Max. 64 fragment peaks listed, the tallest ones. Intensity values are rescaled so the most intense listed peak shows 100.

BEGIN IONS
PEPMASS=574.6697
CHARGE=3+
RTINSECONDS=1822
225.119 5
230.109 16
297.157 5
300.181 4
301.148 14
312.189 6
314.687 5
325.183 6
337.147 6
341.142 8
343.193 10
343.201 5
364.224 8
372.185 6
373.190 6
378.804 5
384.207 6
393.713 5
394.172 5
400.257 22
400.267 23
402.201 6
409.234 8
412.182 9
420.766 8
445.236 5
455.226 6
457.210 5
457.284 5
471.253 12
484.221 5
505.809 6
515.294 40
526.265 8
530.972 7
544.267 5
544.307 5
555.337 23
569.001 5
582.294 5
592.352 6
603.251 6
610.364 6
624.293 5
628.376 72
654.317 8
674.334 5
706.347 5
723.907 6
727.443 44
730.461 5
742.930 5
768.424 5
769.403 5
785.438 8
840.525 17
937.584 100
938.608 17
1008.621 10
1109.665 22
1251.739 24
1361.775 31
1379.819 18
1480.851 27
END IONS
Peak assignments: 400.267 -> y3, 515.294 -> y4, 628.376 -> y5, 314.687 -> y5^2, 727.443 -> y6, 364.224 -> y6^2, 840.525 -> y7, 420.766 -> y7^2, 937.584 -> y8, 1008.621 -> y9, 1109.665 -> y10, 555.337 -> y10^2, 1251.739 -> y12, 1379.819 -> y13, 1480.851 -> y14, 343.201 -> b3, 471.253 -> b4, 610.364 -> y5-18, 1361.775 -> y13-18, 225.119 -> b2-17, 325.183 -> b3-18, 569.001 -> precursor-17^3, 301.148 -> int. TQA, 372.185 -> int. TQAA
Peptide matches:
* LQTQAATAPLVLDKPR	99%
Precursor error: +2.1 ppm
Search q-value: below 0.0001
Source protein: LPS export ABC transporter periplasmic protein LptC (CCNA_01226, A0A0H3C7M2)
Position in protein: 61-76
Protein's organism: Caulobacter vibrioides
Residues whose order the peaks leave open: L1-Q2, K14-R16

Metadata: Material from Caulobacter vibrioides NA1000 was analysed. Experimental condition: strain: NA1000; medium: PYE. Protein cleavage by trypsin. Spectra were acquired on timsTOF Pro.